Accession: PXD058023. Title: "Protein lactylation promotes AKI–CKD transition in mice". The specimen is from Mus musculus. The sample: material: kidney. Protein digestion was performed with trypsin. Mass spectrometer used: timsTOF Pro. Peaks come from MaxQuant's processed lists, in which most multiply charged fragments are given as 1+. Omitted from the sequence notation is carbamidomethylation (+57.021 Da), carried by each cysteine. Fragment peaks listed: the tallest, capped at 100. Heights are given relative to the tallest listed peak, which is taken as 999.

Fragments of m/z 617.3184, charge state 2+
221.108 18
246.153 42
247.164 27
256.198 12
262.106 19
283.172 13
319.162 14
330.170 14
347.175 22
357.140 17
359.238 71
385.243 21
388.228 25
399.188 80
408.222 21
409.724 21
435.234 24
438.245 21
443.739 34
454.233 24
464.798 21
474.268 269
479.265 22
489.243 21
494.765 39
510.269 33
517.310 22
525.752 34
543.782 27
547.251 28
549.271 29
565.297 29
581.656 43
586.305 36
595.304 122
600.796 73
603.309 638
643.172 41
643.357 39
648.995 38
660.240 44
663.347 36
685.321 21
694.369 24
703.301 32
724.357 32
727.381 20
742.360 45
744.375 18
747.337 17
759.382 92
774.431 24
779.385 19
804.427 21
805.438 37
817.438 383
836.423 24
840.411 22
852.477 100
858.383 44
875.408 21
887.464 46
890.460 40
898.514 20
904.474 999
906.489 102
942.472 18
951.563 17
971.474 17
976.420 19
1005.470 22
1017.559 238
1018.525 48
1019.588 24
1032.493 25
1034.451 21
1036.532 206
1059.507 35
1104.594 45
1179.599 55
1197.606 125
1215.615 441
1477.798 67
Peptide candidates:
- ESISK(+86.04)EDLAR | probable, 90%
PTMs: hydroxyisobutyrylation on K5
Calculated monoisotopic mass: 1232.6248 Da
Mass error: -2.1 ppm
Explained intensity: 52%
Cleavages seen: 9 of 9
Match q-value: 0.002
Protein: Pantothenate kinase 1 (Pank1, Q8K4K6)
Protein positions: 457-466
Taxon: Mus musculus
Precursor neutral mass: 1232.622 Da
Order not shown by the fragments: none
Assigned peaks:
- y2, 246.15
- b3, 330.17
- y3, 359.24
- b4-H2O, 399.19
- y7-H2O²⁺, 443.74
- y4, 474.27
- y9-H2O²⁺, 543.78
- y5, 603.31
- b6-H2O, 742.36
- y6, 817.44
- b7-NH3, 858.38
- b7, 875.41
- y7-NH3, 887.46
- y7, 904.47
- b8-NH3, 971.47
- y8, 1017.56
- b9, 1059.51
- y9, 1104.59